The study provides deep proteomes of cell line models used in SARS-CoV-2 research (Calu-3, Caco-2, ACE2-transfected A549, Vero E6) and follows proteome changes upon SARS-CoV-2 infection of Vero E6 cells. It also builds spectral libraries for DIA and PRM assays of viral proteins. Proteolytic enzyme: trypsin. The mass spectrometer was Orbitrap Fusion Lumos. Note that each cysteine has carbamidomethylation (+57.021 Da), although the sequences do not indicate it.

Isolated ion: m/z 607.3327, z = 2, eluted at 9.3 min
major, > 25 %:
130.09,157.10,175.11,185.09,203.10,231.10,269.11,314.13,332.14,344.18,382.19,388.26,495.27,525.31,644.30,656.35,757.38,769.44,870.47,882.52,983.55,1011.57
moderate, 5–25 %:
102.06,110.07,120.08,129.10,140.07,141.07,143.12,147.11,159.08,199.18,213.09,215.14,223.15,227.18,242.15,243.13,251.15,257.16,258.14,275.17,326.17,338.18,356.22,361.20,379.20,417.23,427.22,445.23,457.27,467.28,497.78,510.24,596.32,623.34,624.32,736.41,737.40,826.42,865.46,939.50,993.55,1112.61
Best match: TETIIHSREK
Match probability: 0.99
Mods: none | Molecular formula: C51H88N16O18 | Mass error: +3.8 ppm | Matched intensity: 47% | Cleavages seen: 6 of 9 | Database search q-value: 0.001 | Order not shown by the fragments: H6-E9
Peak labels:
- E immonium, 102.06
- H immonium, 110.07
- y1-H2O, 129.10
- y1-NH3, 130.09
- y1, 147.11
- a2, 203.10
- b2-H2O, 213.09
- b2, 231.10
- y2-H2O, 258.14
- b3-H2O, 314.13
- internal ETI-H2O, 326.17
- b3, 332.14
- internal IHS, 338.18
- internal ETI, 344.18
- a4, 417.23
- b4-H2O, 427.22
- b4, 445.23
- internal ETII, 457.27
- internal HSRE, 510.24
- y5, 656.35
- y6, 769.44
- y7, 882.52
- y8, 983.55
- y9, 1112.61